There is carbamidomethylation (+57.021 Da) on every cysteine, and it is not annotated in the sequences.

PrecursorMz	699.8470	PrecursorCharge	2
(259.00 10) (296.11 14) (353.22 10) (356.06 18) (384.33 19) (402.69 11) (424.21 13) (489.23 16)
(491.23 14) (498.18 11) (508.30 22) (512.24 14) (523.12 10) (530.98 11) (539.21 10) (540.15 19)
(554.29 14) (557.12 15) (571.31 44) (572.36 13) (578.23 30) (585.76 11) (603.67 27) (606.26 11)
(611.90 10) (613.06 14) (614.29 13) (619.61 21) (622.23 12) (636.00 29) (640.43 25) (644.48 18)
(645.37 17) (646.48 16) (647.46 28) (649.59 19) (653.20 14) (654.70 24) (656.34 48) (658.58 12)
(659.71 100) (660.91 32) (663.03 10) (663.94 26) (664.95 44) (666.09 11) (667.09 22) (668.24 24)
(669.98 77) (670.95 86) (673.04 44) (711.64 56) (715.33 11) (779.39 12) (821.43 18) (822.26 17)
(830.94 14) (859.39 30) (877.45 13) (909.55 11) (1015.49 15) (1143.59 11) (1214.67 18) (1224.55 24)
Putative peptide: (fo)-RAGAGVGSHSSTQR [moderate]
Measured neutral mass: 1397.679 Da
Annotation:
(259.00 10) [?] (296.11 14) [b3-NH3] (353.22 10) [?] (356.06 18) [?] (384.33 19) [b4] (402.69 11) [?] (424.21 13) [b5-NH3] (489.23 16) [?]
(491.23 14) [y4] (498.18 11) [?] (508.30 22) [y10²⁺] (512.24 14) [a6] (523.12 10) [?] (530.98 11) [?] (539.21 10) [?] (540.15 19) [?]
(554.29 14) [?] (557.12 15) [?] (571.31 44) [?] (572.36 13) [?] (578.23 30) [y5] (585.76 11) [?] (603.67 27) [?] (606.26 11) [?]
(611.90 10) [?] (613.06 14) [?] (614.29 13) [?] (619.61 21) [?] (622.23 12) [?] (636.00 29) [?] (640.43 25) [?] (644.48 18) [?]
(645.37 17) [?] (646.48 16) [?] (647.46 28) [?] (649.59 19) [?] (653.20 14) [?] (654.70 24) [?] (656.34 48) [a8] (658.58 12) [?]
(659.71 100) [?] (660.91 32) [?] (663.03 10) [?] (663.94 26) [?] (664.95 44) [?] (666.09 11) [?] (667.09 22) [?] (668.24 24) [?]
(669.98 77) [?] (670.95 86) [?] (673.04 44) [?] (711.64 56) [?] (715.33 11) [y6] (779.39 12) [?] (821.43 18) [b9] (822.26 17) [?]
(830.94 14) [?] (859.39 30) [y8] (877.45 13) [?] (909.55 11) [?] (1015.49 15) [y10] (1143.59 11) [y12] (1214.67 18) [y13] (1224.55 24) [b13]

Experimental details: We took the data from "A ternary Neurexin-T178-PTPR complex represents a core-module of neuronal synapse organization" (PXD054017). The study covers Mus musculus and Rattus norvegicus. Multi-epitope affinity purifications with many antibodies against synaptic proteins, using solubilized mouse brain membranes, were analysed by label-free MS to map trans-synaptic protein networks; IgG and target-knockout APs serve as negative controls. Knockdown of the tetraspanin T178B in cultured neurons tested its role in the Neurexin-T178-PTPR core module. Recorded for this sample: material: brain membrane fraction; treatment: affinity purification with anti-NRX1-3; method: Orbitrap Elite, CID top10. Enzymatic digestion was performed using trypsin. Precursor fragmentation: CID. Fragments were measured at unit resolution, so match them within 0.5 m/z.